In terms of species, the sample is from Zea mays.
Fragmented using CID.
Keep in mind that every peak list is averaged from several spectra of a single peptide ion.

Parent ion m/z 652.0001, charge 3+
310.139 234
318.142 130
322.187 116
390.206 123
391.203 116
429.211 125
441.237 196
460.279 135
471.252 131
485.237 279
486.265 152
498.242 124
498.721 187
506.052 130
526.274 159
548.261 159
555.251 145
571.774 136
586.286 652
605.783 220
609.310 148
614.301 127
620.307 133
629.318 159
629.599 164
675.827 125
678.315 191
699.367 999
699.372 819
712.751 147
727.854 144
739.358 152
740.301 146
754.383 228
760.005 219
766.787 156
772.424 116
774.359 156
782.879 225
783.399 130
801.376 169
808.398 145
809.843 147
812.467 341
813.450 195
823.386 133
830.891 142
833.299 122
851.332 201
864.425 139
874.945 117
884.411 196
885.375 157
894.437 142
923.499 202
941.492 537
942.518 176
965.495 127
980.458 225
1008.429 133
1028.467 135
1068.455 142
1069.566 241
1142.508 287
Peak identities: 322.187 = y2 | 485.237 = y3 | 586.286 = y4 | 699.372 = y5 | 812.467 = y6 | 941.492 = y7 | 471.252 = y7²⁺ | 1069.566 = y8 | 782.879 = y12²⁺ | 390.206 = b3 | 1142.508 = b9 | 571.774 = b9²⁺ | 923.499 = y7-H2O | 526.274 = y8-H2O²⁺ | 774.359 = y12-NH3²⁺ | 830.891 = y13-H2O²⁺ | 498.242 = b8-H2O²⁺ | 498.721 = b8-NH3²⁺ | 675.827 = b11-H2O²⁺ | 808.398 = b13-NH3²⁺ | 310.139 = int. PPD
Best hit: FKNPPDWQEILTYFR
Confidence in the match: almost certain
Other contenders: none in contention
Formula: C94H132N22O24; Monoisotopic mass: 1952.9785 Da; Order not fixed by the main ion series: F1-N3, P4-W7, F14-R15